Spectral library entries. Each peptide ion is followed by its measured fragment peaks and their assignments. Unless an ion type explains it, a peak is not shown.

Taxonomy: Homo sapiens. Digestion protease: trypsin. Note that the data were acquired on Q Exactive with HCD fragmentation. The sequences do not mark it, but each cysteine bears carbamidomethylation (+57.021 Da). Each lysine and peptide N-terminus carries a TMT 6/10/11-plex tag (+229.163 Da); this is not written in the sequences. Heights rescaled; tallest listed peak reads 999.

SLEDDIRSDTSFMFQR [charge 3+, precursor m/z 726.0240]
120.081	324	imm F
158.092	60	y1-NH3
175.119	318	y1
230.170	302	whole tag
276.134	58	internal-FQ
286.151	104	y2-NH3
289.207	66	a1
303.177	41	y2
317.202	172	b1
402.292	52	a2
430.286	118	b2
433.219	54	y3-NH3
450.246	65	y3
472.252	165	internal-DIRS
559.330	154	b3
581.287	57	y4
629.289	52	y10-NH3^2+
630.817	113	b9^2+
674.356	314	b4
685.339	50	y11-H2O^2+
694.343	902	y11^2+
715.852	44	b11-H2O^2+
728.355	68	y5
751.856	65	y12^2+
771.375	45	b5-H2O
789.384	999	b5
798.393	94	b12^2+
815.388	122	y6
863.911	75	b13^2+
916.435	310	y7
1031.457	71	y8
1118.494	245	y9
1257.568	80	y10-NH3
Probability: 99%